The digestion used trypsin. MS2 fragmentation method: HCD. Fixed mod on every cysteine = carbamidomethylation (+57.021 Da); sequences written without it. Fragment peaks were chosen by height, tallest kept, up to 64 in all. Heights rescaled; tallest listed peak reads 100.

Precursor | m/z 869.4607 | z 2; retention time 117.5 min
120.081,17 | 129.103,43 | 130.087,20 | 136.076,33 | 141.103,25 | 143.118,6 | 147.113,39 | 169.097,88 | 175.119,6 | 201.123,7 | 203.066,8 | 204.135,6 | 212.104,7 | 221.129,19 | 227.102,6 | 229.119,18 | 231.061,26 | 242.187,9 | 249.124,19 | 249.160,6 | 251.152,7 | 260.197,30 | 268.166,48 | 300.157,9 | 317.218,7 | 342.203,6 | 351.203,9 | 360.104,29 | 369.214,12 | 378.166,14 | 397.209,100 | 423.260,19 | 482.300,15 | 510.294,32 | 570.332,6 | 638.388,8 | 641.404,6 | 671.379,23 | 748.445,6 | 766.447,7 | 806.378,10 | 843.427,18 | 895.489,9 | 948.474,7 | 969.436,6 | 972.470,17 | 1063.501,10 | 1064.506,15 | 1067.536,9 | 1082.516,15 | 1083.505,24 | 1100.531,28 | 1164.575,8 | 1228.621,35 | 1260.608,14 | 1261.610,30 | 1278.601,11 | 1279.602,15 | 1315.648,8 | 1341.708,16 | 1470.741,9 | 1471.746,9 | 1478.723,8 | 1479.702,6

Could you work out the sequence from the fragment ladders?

Precursor m/z 869.4607, charge 2+, neutral mass 1736.907 Da.

We read the y series from the C-terminus, starting from water plus a proton (19.018):
y1 147.113: +128.095 = K
y2 260.197: +113.084 = L/I
y3 423.260: +163.063 = Y
y4 570.332: +147.072 = F
y5 671.379: +101.047 = T
y7 843.427: +172.048 = a gap (could be D + G, in either order)
y8 972.470: +129.043 = E
y9 1100.531: +128.061 = Q
y10 1228.621: +128.090 = K
y11 1341.708: +113.087 = L/I
y12 1470.741: +129.033 = E
Intact peptide (MH+) less the final y ion: 267.17 = residues left unassigned

b series from the N-terminal end, starting value H+ (1.007):
b2 169.097: +168.090 = a gap (could be A + P, in either order)
b3 268.166: +99.069 = V
b4 397.209: +129.043 = E
b5 510.294: +113.085 = L/I
b6 638.388: +128.094 = K
b7 766.447: +128.059 = Q
b8 895.489: +129.042 = E
b10 1067.536: +172.047 = a gap (could be D + G, in either order)
b12 1315.648: +248.112 = a gap (could be F + T, in either order)
b13 1478.723: +163.075 = Y
Step from the final b ion to the whole peptide (MH+ - H2O): 241.18 = a gap (could be K + L/I, in either order)

These singly charged ions give only part of the sequence: [gap 168.090]VELKQE[gap 172.047]TFYLK. I and L are not distinguished.

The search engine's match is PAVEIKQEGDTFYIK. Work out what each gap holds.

PA accounts for the 168.090 gap (calc. 168.090).
GD accounts for the 172.047 gap (calc. 172.048).
Total: 1736.899 Da calculated, 1736.907 Da from the precursor.

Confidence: 99%
Peak assignments:
- 120.081: F immonium
- 129.103: y1-H2O
- 130.087: y1-NH3
- 136.076: Y immonium
- 141.103: a2
- 147.113: y1
- 169.097: b2
- 201.123: VE-CO internal
- 221.129: TF-CO internal
- 229.119: VE internal
- 242.187: y2-H2O
- 249.124: TF internal
- 260.197: y2
- 268.166: b3
- 300.157: AVE internal
- 342.203: VEI internal
- 369.214: a4
- 397.209: b4
- 423.260: y3
- 482.300: a5
- 510.294: b5
- 570.332: y4
- 638.388: b6
- 671.379: y5
- 766.447: b7
- 843.427: y7
- 895.489: b8
- 972.470: y8
- 1067.536: b10
- 1082.516: y9-H2O
- 1083.505: y9-NH3
- 1100.531: y9
- 1228.621: y10
- 1315.648: b12
- 1341.708: y11
- 1470.741: y12
- 1471.746: y12 M+1
- 1478.723: b13